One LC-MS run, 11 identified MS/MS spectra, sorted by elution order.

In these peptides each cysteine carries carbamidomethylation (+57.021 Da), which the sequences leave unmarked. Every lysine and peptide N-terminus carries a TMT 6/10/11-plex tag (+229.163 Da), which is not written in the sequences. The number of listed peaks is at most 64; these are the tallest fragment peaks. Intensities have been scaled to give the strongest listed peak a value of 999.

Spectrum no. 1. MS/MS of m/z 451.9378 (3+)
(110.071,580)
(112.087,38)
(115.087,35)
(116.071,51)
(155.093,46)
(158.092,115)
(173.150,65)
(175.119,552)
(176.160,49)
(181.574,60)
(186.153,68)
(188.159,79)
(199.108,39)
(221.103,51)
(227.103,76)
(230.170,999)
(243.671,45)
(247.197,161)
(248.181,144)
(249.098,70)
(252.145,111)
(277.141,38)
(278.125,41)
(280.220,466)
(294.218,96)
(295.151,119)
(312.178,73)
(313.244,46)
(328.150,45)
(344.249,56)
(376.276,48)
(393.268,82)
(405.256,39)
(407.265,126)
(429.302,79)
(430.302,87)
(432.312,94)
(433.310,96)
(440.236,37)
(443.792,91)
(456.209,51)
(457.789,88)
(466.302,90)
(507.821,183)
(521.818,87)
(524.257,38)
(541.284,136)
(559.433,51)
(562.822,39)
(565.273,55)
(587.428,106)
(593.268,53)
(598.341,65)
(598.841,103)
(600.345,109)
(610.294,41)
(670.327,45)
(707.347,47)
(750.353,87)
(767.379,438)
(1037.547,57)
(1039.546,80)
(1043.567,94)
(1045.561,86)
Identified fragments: 175.119 y1, 312.178 y2, 440.236 y3, 541.284 y4, 670.327 y5, 767.379 y6, 587.428 b1, 294.218 b1++, 407.265 b3++, 457.789 b4++, 521.818 b5++, 158.092 y1-NH3, 295.151 y2-NH3, 524.257 y4-NH3, 750.353 y6-NH3, 559.433 a1, 328.150 internal PET, 456.209 internal PETQ, 593.268 internal PETQH, 110.071 H immonium, 112.087 R-NH3 immonium, 230.170 intact tag
Best match: KPETQHR
Match probability: 0.99
Elemental formula: C53[13C]8H102N16[15N]2O16
Cleavages seen: 6 of 6
Protein: SRSF protein kinase 1 (Srpk1, O70551)

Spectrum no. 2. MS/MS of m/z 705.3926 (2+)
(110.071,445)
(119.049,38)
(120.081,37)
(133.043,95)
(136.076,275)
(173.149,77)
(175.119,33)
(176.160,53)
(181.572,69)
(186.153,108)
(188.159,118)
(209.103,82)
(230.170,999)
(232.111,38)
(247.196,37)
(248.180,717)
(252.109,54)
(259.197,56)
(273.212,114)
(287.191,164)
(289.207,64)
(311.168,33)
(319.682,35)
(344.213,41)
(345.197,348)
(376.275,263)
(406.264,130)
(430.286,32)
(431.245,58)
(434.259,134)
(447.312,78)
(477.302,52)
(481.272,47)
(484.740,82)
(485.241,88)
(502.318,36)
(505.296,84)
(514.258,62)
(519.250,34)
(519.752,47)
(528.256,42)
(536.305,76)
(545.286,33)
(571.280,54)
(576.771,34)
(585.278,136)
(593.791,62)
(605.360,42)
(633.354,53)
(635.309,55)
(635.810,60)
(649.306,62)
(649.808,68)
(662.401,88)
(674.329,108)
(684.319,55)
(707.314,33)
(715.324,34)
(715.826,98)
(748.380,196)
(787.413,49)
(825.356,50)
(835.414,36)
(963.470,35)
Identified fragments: 376.275 y1, 447.312 y2, 662.401 y4, 287.191 b1, 434.259 b2, 505.296 b3, 633.354 b4, 748.380 b5, 835.414 b6, 963.470 b7, 430.286 y2-NH3, 259.197 a1, 406.264 a2, 477.302 a3, 605.360 a4, 120.081 F immonium, 230.170 intact tag
Best match: GFAQDSQAK
Match probability: 0.99
Elemental formula: C56[13C]8H102N14[15N]2O19
Cleavages seen: 8 of 8
Protein: C2 calcium-dependent domain-containing protein 4C (C2cd4c, Q5HZI2)

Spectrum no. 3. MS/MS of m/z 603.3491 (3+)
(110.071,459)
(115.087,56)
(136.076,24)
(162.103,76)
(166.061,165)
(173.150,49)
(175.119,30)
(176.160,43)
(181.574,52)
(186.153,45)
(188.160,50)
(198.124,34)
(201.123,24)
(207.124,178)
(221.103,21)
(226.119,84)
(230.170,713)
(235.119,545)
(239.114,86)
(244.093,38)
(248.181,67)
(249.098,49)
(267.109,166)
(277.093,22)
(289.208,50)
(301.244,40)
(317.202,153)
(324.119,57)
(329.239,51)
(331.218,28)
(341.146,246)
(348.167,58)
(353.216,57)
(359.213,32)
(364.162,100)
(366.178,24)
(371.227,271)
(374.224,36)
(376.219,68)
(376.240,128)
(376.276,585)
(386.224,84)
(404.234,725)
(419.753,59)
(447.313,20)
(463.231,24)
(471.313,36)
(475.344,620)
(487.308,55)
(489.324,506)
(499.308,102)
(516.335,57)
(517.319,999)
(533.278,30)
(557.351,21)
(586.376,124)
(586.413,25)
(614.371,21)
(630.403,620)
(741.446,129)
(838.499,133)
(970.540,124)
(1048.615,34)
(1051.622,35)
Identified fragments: 376.276 y1, 475.344 y2, 741.446 y4, 371.227 y4++, 838.499 y5, 419.753 y5++, 317.202 b1, 404.234 b2, 517.319 b3, 630.403 b4, 970.540 b7, 586.376 y3-H2O, 386.224 b2-H2O, 499.308 b3-H2O, 289.208 a1, 376.240 a2, 489.324 a3, 198.124 internal PQ-CO, 201.123 internal SI, 207.124 internal PH-CO, 226.119 internal PQ, 235.119 internal PH, 239.114 internal HE-CO, 244.093 internal QD, 249.098 internal HE-H2O, 267.109 internal HE, 341.146 internal PQD, 348.167 internal HEV-H2O, 364.162 internal PHE, 366.178 internal HEV, 463.231 internal PHEV, 110.071 H immonium, 230.170 intact tag
Best match: SSIIPQDPHEVK
Match probability: 0.99
Elemental formula: C75[13C]8H136N18[15N]2O24
Cleavages seen: 8 of 11
Protein: DmX-like protein 2 (Dmxl2, Q8BPN8)

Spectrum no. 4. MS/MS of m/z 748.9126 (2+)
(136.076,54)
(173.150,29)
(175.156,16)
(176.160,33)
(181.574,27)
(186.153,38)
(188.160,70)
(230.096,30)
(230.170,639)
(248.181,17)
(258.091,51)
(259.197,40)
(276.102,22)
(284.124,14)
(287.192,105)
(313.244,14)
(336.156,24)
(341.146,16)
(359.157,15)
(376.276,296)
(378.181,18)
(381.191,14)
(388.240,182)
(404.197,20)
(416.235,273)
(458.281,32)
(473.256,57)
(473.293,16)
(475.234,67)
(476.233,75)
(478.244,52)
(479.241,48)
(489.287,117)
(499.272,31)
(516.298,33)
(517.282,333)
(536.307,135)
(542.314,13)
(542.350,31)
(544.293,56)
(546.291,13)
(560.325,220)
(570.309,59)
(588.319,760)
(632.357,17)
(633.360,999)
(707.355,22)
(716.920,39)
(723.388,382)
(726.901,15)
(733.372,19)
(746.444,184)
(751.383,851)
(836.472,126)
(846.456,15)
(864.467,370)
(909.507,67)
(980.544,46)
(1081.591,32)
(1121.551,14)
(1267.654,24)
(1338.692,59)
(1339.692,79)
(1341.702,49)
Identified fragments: 376.276 y1, 536.307 y2, 633.360 y3, 746.444 y4, 909.507 y5, 980.544 y6, 1081.591 y7, 287.192 b1, 416.235 b2, 517.282 b3, 588.319 b4, 751.383 b5, 864.467 b6, 1121.551 b8, 499.272 b3-H2O, 570.309 b4-H2O, 733.372 b5-H2O, 846.456 b6-H2O, 259.197 a1, 388.240 a2, 489.287 a3, 560.325 a4, 723.388 a5, 836.472 a6, 230.096 internal PC-CO, 258.091 internal PC, 336.156 internal TAY, 136.076 Y immonium, 230.170 intact tag
Best match: GETAYLPCK
Match probability: 0.99
Elemental formula: C61[13C]8H111N13[15N]2O19S
Cleavages seen: 8 of 8
Protein: Coxsackievirus and adenovirus receptor homolog (Cxadr, P97792)

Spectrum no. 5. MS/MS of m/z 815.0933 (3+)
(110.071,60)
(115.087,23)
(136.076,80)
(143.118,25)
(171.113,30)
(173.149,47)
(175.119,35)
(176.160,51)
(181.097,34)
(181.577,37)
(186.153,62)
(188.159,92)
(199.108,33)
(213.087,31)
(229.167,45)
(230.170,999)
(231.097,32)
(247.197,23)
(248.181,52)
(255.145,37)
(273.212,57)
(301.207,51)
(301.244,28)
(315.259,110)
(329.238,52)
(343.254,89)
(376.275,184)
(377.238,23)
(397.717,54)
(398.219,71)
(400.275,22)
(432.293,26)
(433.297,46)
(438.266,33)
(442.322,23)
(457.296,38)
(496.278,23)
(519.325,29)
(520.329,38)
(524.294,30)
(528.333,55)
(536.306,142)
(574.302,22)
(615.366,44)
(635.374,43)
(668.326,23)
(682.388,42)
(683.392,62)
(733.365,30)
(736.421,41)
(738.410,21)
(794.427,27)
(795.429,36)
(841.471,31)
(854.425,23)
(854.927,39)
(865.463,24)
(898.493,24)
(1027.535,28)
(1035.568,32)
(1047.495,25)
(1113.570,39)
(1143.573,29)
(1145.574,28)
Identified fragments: 376.275 y1, 536.306 y2, 635.374 y3, 736.421 y4, 865.463 y5, 1035.568 y7, 343.254 b1, 400.275 b2, 457.296 b3, 528.333 b4, 615.366 b5, 733.365 b13++, 854.425 b15++, 841.471 b7-NH3, 898.493 b8-NH3, 1027.535 b9-NH3, 315.259 a1, 136.076 Y immonium, 230.170 intact tag, 854.927 b15++ isotope
Best match: IGGASSRGENSYGLETVCK
Match probability: 0.99
Elemental formula: C97[13C]8H173N27[15N]2O35S
Cleavages seen: 12 of 18

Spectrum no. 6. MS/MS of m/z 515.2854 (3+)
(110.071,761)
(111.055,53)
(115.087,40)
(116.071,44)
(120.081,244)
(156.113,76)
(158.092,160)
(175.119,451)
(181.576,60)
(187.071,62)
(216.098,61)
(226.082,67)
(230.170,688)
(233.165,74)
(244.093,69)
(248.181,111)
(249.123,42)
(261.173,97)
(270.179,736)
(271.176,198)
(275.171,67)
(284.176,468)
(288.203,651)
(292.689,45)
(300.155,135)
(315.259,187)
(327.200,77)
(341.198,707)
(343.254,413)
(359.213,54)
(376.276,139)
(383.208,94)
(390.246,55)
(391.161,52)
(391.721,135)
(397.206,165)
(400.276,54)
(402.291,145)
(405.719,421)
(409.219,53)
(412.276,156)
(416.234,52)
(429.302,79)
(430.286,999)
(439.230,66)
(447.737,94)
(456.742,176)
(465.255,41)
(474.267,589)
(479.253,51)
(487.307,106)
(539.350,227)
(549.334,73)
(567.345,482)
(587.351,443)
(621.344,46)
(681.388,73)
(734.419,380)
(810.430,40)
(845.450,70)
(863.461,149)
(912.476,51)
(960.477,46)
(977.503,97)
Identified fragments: 175.119 y1, 288.203 y2, 474.267 y4, 587.351 y5, 734.419 y6, 863.461 y7, 977.503 y8, 343.254 b1, 430.286 b2, 567.345 b3, 284.176 b3++, 681.388 b4, 341.198 b4++, 810.430 b5, 405.719 b5++, 479.253 b6++, 158.092 y1-NH3, 271.176 y2-NH3, 845.450 y7-H2O, 960.477 y8-NH3, 412.276 b2-H2O, 549.334 b3-H2O, 275.171 b3-H2O++, 397.206 b5-NH3++, 315.259 a1, 402.291 a2, 539.350 a3, 187.071 internal GE, 216.098 internal NE-CO, 226.082 internal NE-H2O, 244.093 internal NE, 300.155 internal IGE, 391.161 internal NEF, 110.071 H immonium, 120.081 F immonium, 230.170 intact tag
Best match: LSHNEFIGEIR
Match probability: 0.99
Elemental formula: C66[13C]4H111N18[15N]O20
Cleavages seen: 9 of 10
Protein: Double C2-like domain-containing protein alpha (Doc2a, Q7TNF0)

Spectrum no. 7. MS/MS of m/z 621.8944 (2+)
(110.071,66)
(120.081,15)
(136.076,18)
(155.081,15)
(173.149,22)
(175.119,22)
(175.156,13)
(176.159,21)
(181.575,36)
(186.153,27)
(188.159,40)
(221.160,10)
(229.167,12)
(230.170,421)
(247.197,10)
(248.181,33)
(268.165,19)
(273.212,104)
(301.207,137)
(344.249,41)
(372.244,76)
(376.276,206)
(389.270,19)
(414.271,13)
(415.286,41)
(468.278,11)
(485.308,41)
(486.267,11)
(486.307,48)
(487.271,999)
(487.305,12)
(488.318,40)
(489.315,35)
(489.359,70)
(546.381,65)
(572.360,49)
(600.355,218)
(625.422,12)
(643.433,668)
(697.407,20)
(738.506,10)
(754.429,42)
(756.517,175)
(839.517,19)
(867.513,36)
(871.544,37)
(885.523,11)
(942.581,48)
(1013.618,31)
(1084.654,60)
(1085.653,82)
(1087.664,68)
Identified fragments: 376.276 y1, 489.359 y2, 546.381 y3, 643.433 y4, 756.517 y5, 871.544 y6, 942.581 y7, 301.207 b1, 372.244 b2, 487.271 b3, 600.355 b4, 697.407 b5, 754.429 b6, 867.513 b7, 625.422 y4-H2O, 273.212 a1, 344.249 a2, 572.360 a4, 839.517 a7, 155.081 internal PG, 268.165 internal IPG, 230.170 intact tag
Best match: AADIPGLK
Match probability: 0.99
Elemental formula: C51[13C]8H101N11[15N]2O15
Cleavages seen: 7 of 7
Protein: Tenascin (Tnc, Q80YX1)

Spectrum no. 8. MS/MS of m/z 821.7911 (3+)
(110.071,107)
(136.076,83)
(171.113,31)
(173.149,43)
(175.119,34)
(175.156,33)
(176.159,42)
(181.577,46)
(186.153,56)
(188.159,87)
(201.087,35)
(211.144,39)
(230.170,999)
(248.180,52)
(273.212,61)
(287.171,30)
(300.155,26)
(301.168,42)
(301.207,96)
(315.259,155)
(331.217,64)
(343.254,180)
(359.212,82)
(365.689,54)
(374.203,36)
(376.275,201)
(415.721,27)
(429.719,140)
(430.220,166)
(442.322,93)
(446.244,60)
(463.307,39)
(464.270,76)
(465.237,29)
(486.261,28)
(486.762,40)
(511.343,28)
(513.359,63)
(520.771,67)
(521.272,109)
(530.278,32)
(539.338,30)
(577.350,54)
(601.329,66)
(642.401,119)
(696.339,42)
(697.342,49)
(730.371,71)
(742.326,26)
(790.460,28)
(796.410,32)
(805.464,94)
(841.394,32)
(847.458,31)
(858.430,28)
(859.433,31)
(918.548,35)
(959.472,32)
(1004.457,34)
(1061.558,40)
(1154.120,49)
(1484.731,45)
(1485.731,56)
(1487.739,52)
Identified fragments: 376.275 y1, 463.307 y2, 577.350 y3, 790.460 y5, 343.254 b1, 442.322 b2, 513.359 b3, 642.401 b4, 805.464 b5, 918.548 b6, 315.259 a1, 300.155 internal VAE, 136.076 Y immonium, 230.170 intact tag
Best match: IVAEYLNGAVREENVNSK
Match probability: 0.99
Elemental formula: C102[13C]8H181N27[15N]2O34
Cleavages seen: 10 of 17
Protein: Large ribosomal subunit protein mL43 (Mrpl43, Q99N89)

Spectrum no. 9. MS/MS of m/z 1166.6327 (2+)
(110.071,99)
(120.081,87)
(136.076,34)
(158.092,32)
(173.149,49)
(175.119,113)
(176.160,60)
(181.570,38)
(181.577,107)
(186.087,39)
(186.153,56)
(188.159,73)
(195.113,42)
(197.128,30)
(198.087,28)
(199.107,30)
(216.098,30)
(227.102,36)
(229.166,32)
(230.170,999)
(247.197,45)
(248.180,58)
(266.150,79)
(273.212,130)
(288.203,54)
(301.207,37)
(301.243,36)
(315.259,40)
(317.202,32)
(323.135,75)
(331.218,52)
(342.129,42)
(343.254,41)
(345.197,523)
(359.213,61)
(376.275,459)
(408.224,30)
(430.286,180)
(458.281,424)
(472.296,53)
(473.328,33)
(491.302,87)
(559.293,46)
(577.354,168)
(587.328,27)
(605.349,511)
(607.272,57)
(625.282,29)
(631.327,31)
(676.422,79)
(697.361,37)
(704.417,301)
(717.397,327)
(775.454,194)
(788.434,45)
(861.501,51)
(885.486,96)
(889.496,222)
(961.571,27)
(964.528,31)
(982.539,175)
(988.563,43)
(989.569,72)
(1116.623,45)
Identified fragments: 376.275 y1, 491.302 y2, 717.397 y4, 788.434 y5, 885.486 y6, 982.539 y7, 345.197 b1, 458.281 b2, 605.349 b3, 704.417 b4, 775.454 b5, 889.496 b6, 988.563 b7, 1116.623 b8, 964.528 y7-H2O, 317.202 a1, 430.286 a2, 577.354 a3, 676.422 a4, 861.501 a6, 158.092 internal AN-CO, 186.087 internal AN, 195.113 internal PP, 198.087 internal QS-H2O, 199.107 internal PE-CO, 216.098 internal QS, 227.102 internal PE, 266.150 internal PPA, 342.129 internal PED, 607.272 internal PPAPED, 120.081 F immonium, 230.170 intact tag
Best match: DLFVANVQSFPPAPEDK
Match probability: 0.99
Elemental formula: C102[13C]8H168N22[15N]2O31
Cleavages seen: 14 of 16
Protein: Beta-arrestin-1 (Arrb1, Q8BWG8)

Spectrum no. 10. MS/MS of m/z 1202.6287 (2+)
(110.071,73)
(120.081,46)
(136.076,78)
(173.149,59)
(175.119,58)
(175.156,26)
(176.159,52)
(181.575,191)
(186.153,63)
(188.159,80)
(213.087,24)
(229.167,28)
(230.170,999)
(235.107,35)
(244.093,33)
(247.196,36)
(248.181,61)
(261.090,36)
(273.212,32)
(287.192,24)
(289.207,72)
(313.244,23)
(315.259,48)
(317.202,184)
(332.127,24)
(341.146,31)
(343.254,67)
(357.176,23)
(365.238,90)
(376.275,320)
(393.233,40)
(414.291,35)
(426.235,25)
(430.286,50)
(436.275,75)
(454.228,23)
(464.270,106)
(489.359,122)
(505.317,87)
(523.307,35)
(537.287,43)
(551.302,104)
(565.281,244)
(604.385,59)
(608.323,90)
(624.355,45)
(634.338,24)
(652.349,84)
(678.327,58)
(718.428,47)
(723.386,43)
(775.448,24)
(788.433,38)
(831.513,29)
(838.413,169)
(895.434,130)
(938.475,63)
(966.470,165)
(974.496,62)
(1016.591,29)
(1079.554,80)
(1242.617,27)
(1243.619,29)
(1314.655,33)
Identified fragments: 376.275 y1, 505.317 y2, 604.385 y3, 718.428 y4, 831.513 y5, 317.202 b1, 464.270 b2, 551.302 b3, 652.349 b4, 723.386 b5, 838.413 b6, 895.434 b7, 966.470 b8, 1079.554 b9, 1242.617 b10, 634.338 b4-H2O, 289.207 a1, 436.275 a2, 523.307 a3, 624.355 a4, 938.475 a8, 244.093 internal ADG, 332.127 internal AME, 357.176 internal EIN, 120.081 F immonium, 136.076 Y immonium, 230.170 intact tag, 1243.619 b10 isotope
Best match: SFSTADGAIYAMEINVEK
Match probability: 0.99
Elemental formula: C101[13C]8H172N22[15N]2O34S
Cleavages seen: 15 of 17
Protein: Isoform 7 of PALM2-AKAP2 fusion protein (Pakap, O54931-7)

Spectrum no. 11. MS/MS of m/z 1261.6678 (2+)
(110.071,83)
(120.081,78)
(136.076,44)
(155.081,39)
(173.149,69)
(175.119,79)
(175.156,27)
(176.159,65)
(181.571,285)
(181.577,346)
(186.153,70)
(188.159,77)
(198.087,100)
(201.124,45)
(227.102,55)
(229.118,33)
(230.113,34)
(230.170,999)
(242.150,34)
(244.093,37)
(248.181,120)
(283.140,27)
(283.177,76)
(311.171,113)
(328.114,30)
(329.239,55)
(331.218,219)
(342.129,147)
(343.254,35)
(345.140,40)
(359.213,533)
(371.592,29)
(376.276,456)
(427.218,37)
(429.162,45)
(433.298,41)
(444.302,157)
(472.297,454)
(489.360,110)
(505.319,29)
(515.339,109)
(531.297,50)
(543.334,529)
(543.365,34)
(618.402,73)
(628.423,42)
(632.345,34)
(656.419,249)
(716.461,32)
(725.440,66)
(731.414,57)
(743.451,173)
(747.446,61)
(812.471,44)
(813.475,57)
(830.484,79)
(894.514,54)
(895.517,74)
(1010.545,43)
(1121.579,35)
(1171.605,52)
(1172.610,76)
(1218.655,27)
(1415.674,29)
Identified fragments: 376.276 y1, 489.360 y2, 618.402 y3, 747.446 y4, 894.514 y5, 359.213 b1, 472.297 b2, 543.334 b3, 656.419 b4, 743.451 b5, 830.484 b6, 1171.605 b9, 725.440 b5-H2O, 812.471 b6-H2O, 331.218 a1, 444.302 a2, 515.339 a3, 628.423 a4, 201.124 internal LS, 227.102 internal PE, 229.118 internal DL, 230.113 internal TQ, 244.093 internal QD, 342.129 internal PED, 345.140 internal TQD, 429.162 internal SPED, 120.081 F immonium, 230.170 intact tag
Best match: ELALSSPEDLTQDFEELK
Match probability: 0.99
Elemental formula: C106[13C]8H182N22[15N]2O39
Cleavages seen: 12 of 17
Protein: Microtubule-associated protein 1A (Map1a, Q9QYR6)

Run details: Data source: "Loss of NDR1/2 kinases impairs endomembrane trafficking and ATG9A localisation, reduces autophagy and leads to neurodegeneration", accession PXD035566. This sample is of Mus musculus origin. Recorded for this sample: strain: C57BL/6J background; material: hippocampus; time: postnatal day 20; extract: total proteome (phospho-enrichment flow-through), high-pH reversed-phase fraction; tmt mix: 5 control and 5 Ndr1/2 double knockout hippocampi; fraction: high-pH fraction 4. The digest was prepared with trypsin. Measured on Orbitrap Eclipse (HCD).